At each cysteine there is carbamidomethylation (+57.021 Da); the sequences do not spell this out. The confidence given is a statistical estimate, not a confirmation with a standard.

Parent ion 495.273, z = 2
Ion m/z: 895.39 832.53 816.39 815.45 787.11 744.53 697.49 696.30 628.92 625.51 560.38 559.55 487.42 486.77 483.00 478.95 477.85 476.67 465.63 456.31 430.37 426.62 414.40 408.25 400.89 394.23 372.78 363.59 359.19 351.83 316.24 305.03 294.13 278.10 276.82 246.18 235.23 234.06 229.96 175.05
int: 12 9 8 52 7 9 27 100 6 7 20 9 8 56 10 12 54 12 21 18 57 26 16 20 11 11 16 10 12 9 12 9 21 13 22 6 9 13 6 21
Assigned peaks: 175.05 -> y1+, 246.18 -> y2+, 294.13 -> b2+, 316.24 -> b5++, 359.19 -> y3+, 372.78 -> b6++, 408.25 -> b7++, 426.62 -> y7++, 430.37 -> y4+, 560.38 -> b4+, 696.30 -> y6+, 697.49 -> y6+ 13C, 815.45 -> b7+, 816.39 -> b7+ 13C
Match: HRHEALAR (confidence 99%)
PTMs: none
Calculated monoisotopic mass: 988.5315 Da
Intensity explained: 51%
Cleavages seen: 6 of 7
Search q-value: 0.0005
Taxon: Homo sapiens

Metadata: This one is from Homo sapiens. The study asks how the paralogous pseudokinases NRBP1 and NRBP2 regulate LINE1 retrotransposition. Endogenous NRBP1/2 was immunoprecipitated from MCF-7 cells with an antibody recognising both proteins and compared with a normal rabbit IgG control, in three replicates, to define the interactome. Experimental condition: strain: MCF-7; material: cells; extract: immunoprecipitate, in-gel trypsin digest. Enzyme used for proteolysis: trypsin. Expect fragment mass errors of up to 0.5 m/z.